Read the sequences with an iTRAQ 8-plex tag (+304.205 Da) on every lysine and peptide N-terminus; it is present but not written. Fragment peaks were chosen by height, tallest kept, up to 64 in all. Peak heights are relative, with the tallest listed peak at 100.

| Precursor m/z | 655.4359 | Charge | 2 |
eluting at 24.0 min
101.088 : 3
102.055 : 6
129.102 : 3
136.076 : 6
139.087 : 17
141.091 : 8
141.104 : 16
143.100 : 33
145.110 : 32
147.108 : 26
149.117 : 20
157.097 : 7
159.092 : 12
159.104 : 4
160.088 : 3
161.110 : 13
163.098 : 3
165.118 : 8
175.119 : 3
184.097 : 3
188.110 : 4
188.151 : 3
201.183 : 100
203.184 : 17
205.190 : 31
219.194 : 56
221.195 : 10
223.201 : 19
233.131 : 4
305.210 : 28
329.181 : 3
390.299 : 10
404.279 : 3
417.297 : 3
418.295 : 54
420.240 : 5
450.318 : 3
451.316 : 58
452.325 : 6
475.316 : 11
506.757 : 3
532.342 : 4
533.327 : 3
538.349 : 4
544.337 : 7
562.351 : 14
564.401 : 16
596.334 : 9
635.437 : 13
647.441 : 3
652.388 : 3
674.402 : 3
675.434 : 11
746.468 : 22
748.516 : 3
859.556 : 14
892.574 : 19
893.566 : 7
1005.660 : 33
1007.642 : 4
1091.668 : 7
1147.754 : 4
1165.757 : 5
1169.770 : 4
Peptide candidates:
- LGSIAIK (very high, 99%)
PTMs: only the fixed ones
Theoretical neutral mass: 1308.8590 Da
Explained intensity: 33%
Observed mass: 1308.857 Da
What each peak is:
| m/z | ion |
|---|---|
| 451.316 | y1 |
| 564.401 | y2 |
| 635.437 | y3 |
| 748.516 | y4 |
| 892.574 | y6 |
| 418.295 | b1 |
| 475.316 | b2 |
| 562.351 | b3 |
| 675.434 | b4 |
| 746.468 | b5 |
| 859.556 | b6 |
| 544.337 | b3-H2O |
| 390.299 | a1 |
| 647.441 | a4 |
| 329.181 | int(GSIA) |
| 305.210 | whole tag |

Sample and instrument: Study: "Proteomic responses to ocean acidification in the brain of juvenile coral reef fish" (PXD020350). The sample is from Acanthochromis polyacanthus. Sample conditions: material: whole brain; time: juvenile, 5 weeks old; extract: protein, tryptic peptides, SCX fractionated; mixed channels: control and elevated CO2 (short-term, long-term, inter-generational) for sensitive and tolerant parental phenotypes. The protein sample was treated with trypsin for digestion. The mass spectrometer was Q Exactive HF.